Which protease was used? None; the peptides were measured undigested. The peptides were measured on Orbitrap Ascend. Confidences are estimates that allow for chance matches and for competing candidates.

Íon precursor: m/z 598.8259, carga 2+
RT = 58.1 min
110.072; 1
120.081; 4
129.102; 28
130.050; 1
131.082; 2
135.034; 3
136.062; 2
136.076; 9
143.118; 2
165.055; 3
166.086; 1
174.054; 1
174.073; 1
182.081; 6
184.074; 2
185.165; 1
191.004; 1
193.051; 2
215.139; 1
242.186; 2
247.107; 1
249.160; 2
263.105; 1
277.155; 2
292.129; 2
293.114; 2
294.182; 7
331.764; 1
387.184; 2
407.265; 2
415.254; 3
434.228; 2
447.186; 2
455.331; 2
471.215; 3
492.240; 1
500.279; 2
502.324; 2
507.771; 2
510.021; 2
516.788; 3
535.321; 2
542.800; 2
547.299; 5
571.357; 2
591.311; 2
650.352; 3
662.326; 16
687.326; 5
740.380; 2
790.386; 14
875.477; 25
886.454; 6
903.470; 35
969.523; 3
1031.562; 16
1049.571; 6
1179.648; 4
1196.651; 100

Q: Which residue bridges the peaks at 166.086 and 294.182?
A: Peak-to-peak difference 128.096; matches lysine (K), residue mass 128.095.

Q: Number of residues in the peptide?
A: Its length is 9 residues.

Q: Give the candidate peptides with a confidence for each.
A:
- RKFDDQLKF	99%

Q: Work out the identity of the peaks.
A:
mz,ion
120.081,Imm-F
166.086,y1
277.155,y2-17
294.182,y2
387.184,b6-17(2+)
407.265,y3
507.771,b8-17(2+)
535.321,y4
547.299,b4
650.352,y5
662.326,b5
790.386,b6
875.477,a7
903.470,b7
1031.562,b8
1196.651,prec

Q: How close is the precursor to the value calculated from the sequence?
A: Calc. m/z 598.8248, error +1.9 ppm.